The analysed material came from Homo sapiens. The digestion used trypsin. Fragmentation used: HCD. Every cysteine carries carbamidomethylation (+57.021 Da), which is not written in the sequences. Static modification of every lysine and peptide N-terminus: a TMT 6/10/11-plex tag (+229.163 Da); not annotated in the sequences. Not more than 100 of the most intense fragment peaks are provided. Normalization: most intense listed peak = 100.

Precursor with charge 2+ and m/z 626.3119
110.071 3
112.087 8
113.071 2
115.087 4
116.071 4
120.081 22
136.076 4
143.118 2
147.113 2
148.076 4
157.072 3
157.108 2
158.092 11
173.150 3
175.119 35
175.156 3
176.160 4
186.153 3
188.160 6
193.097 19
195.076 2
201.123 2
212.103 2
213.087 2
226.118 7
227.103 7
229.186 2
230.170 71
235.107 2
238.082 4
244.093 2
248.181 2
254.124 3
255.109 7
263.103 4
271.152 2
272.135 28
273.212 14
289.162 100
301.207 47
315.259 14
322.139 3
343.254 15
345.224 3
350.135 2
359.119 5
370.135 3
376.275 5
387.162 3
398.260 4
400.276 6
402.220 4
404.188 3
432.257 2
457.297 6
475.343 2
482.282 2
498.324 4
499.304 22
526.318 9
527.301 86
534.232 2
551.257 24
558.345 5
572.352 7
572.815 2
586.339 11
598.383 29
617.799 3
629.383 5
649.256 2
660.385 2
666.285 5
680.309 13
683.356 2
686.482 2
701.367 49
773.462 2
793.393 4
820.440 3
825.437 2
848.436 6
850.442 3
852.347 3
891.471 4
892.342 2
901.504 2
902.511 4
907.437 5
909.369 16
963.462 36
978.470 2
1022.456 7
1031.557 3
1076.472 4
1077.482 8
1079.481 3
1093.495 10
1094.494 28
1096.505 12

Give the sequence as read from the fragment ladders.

A neutral mass of 1250.609 Da follows from the precursor at m/z 626.3119 with charge 2+.

Here is the y series, read from the C-terminus and starting from water plus a proton (19.018):
y1 175.119: +156.101 = R
y2 289.162: +114.043 = N
y3 404.188: +115.026 = D
y4 551.257: +147.069 = F
y5 666.285: +115.028 = D
y? 852.347: +186.062 = perhaps W, or A + D, or E + G (order unknown)
y? 909.369: +57.022 = G
The gap from the last y ion to the whole peptide (MH+) is 342.25, which corresponds to L/I with the terminal +229.16

b-ion ladder, read starting at the N-terminus, from a single proton (1.007):
b1 343.254: +342.247 = L/I with the terminal +229.16
b2 400.276: +57.022 = G
b3 457.297: +57.021 = G
b4 586.339: +129.042 = E
b5 701.367: +115.028 = D
b6 848.436: +147.069 = F
b7 963.462: +115.026 = D
Remaining mass between the last b ion and MH+ - H2O: 270.14 = perhaps N + R (order unknown)

Spectrum assigned to LGGEDFDNR (calc. 1250.609 Da). The steps do not tell L from I, so the letters chosen there are not shown by the ladders.

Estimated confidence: 99%
Interpreted peaks: {"112.09": "immonium R-NH3", "120.08": "immonium F", "157.11": "y(1)-H2O", "158.09": "y(1)-NH3", "175.12": "y(1)", "230.17": "whole tag", "235.11": "internal-DF-CO", "244.09": "internal-GGE", "263.10": "internal-DF", "271.15": "y(2)-H2O", "272.14": "y(2)-NH3", "289.16": "y(2)", "315.26": "a(1)", "343.25": "b(1)", "359.12": "internal-GGED", "387.16": "y(3)-NH3", "400.28": "b(2)", "404.19": "y(3)", "457.30": "b(3)", "534.23": "y(4)-NH3", "551.26": "y(4)", "558.35": "a(4)", "586.34": "b(4)", "617.80": "precursor-NH3^2+", "649.26": "y(5)-NH3", "666.29": "y(5)", "683.36": "b(5)-H2O", "701.37": "b(5)", "820.44": "a(6)", "848.44": "b(6)", "852.35": "y(7)", "892.34": "y(8)-NH3", "909.37": "y(8)", "963.46": "b(7)"}